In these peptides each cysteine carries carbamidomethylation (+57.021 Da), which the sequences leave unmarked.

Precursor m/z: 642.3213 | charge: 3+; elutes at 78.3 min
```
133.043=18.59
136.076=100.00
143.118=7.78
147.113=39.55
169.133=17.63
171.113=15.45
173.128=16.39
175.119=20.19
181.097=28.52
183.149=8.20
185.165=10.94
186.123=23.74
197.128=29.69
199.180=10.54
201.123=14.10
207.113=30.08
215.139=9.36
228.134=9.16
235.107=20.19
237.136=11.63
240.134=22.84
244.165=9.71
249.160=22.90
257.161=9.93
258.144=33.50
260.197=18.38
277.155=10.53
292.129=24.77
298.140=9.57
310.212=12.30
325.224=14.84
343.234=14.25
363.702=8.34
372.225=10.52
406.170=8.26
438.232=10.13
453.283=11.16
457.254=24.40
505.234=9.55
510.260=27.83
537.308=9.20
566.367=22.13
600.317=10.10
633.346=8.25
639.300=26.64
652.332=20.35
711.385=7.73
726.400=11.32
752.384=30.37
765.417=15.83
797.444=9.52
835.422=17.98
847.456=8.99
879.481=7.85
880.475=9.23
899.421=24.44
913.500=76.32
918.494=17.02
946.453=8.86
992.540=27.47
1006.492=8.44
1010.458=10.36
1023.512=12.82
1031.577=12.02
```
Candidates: {"AGKPVICATQM(ox)LESM(diox)IK": "90%"}
Modified residues: oxidation on M11 and dioxidation on M15
Molecular formula: C80H141N21O27S3
Calculated mass: 1923.9468 Da
Organism: Homo sapiens
Order taken from the database: A1-K3, P4-V5, A8-Q10, S14-M15
Peak assignments: 147.11 -> y1, 260.20 -> y2, 510.26 -> y4, 639.30 -> y5, 752.38 -> y6, 899.42 -> y7, 257.16 -> b3, 453.28 -> b5, 566.37 -> b6, 726.40 -> b7, 363.70 -> b7^2+, 835.42 -> y7-CH4SO, 1010.46 -> y8-NH3, 505.23 -> y8-H2O^2+, 240.13 -> b3-NH3, 880.48 -> b9-H2O, 310.21 -> int PVI, 325.22 -> int KPV, 133.04 -> imm(C(cam))

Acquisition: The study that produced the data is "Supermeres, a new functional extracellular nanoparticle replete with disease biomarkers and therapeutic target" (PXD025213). Sample origin: Homo sapiens. Cleavage enzyme: trypsin. The instrument was Q Exactive Plus, and the fragmentation method was HCD.